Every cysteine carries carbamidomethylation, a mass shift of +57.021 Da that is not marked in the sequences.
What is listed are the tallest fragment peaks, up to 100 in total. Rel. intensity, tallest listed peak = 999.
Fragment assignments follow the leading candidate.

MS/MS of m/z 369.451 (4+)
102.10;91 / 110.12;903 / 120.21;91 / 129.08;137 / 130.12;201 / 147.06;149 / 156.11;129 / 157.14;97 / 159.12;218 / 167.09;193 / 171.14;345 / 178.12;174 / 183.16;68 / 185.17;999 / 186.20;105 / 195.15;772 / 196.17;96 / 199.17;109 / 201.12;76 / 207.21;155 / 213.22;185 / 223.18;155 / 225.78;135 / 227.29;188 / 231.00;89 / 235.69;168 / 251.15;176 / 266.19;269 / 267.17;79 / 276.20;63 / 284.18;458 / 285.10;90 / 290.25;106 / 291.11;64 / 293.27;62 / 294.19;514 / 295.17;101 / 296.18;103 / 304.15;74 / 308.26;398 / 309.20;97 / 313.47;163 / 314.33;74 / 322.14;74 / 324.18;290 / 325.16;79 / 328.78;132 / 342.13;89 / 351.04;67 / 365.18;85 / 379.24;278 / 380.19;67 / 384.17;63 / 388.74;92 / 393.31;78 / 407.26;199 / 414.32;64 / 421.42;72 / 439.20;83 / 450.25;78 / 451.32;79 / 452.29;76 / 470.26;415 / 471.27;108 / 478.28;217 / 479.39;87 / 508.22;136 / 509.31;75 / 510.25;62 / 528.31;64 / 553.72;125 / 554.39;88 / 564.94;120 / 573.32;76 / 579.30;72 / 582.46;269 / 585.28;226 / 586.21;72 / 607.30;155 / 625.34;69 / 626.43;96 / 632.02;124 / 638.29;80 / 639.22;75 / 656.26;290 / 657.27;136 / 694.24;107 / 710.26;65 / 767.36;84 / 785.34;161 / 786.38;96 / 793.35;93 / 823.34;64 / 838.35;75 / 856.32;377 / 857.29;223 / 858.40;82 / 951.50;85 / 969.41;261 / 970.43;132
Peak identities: [(195.15, "b2-18"), (470.26, "y3"), (585.28, "y4"), (767.36, "y6-18")]
Leading candidate: LVVGHLAEADWHK, 0.60

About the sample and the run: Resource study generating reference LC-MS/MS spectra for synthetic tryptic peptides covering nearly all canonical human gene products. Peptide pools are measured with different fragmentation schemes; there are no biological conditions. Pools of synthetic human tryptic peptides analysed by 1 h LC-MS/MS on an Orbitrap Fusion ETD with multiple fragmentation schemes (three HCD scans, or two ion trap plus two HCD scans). Experimental condition: run type: standard. Tandem mass spectra were obtained by HCD. No biological sample was used; the peptides were synthesised.